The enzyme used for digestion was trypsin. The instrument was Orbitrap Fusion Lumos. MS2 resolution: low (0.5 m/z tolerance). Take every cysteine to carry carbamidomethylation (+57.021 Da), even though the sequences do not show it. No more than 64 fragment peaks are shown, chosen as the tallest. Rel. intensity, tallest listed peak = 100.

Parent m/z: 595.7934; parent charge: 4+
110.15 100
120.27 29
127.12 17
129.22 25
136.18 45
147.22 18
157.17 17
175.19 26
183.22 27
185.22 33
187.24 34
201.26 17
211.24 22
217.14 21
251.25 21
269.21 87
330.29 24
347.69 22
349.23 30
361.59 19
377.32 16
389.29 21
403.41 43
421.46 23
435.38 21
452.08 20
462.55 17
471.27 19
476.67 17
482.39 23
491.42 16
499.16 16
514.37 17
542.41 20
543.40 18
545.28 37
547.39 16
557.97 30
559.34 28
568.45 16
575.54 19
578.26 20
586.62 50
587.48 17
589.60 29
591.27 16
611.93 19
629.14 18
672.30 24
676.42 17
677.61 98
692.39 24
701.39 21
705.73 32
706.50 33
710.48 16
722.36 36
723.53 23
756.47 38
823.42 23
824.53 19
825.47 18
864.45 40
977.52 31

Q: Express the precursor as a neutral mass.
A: The expression (m/z − 1.00728) × 4 evaluates to 2379.144 Da.

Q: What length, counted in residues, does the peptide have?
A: 22 residues.

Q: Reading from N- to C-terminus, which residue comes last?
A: That is leucine or isoleucine (L/I).

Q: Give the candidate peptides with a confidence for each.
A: GPGHPLYM[Oxidation]TGPAAHIYDGFIHL
Chance of being right: 0.99
Also possible: none close

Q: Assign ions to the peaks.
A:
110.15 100 Imm-H
120.27 29 unassigned
127.12 17 a2
129.22 25 unassigned
136.18 45 Imm-Y
147.22 18 unassigned
157.17 17 unassigned
175.19 26 b4^2
183.22 27 unassigned
185.22 33 unassigned
187.24 34 unassigned
201.26 17 unassigned
211.24 22 unassigned
217.14 21 unassigned
251.25 21 unassigned
269.21 87 y2
330.29 24 unassigned
347.69 22 unassigned
349.23 30 b4
361.59 19 unassigned
377.32 16 unassigned
389.29 21 unassigned
403.41 43 unassigned
421.46 23 unassigned
435.38 21 b8^2
452.08 20 unassigned
462.55 17 unassigned
471.27 19 y13^3
476.67 17 unassigned
482.39 23 unassigned
491.42 16 unassigned
499.16 16 unassigned
514.37 17 b10^2
542.41 20 unassigned
543.40 18 unassigned
545.28 37 unassigned
547.39 16 unassigned
557.97 30 y9^2
559.34 28 b6
568.45 16 unassigned
575.54 19 unassigned
578.26 20 unassigned
586.62 50 unassigned
587.48 17 unassigned
589.60 29 unassigned
591.27 16 unassigned
611.93 19 unassigned
629.14 18 y11^2
672.30 24 unassigned
676.42 17 unassigned
677.61 98 y12^2
692.39 24 unassigned
701.39 21 y6
705.73 32 y13^2
706.50 33 unassigned
710.48 16 unassigned
722.36 36 b7
723.53 23 unassigned
756.47 38 y14^2
823.42 23 unassigned
824.53 19 unassigned
825.47 18 unassigned
864.45 40 y7
977.52 31 y8

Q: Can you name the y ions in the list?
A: y2, y6, y7, y8, y9, y11, y12, y13 and y14.

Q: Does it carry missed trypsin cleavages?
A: No, none.

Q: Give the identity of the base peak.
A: At m/z 110.15 the ion is Imm-H, which denotes the immonium ion of histidine.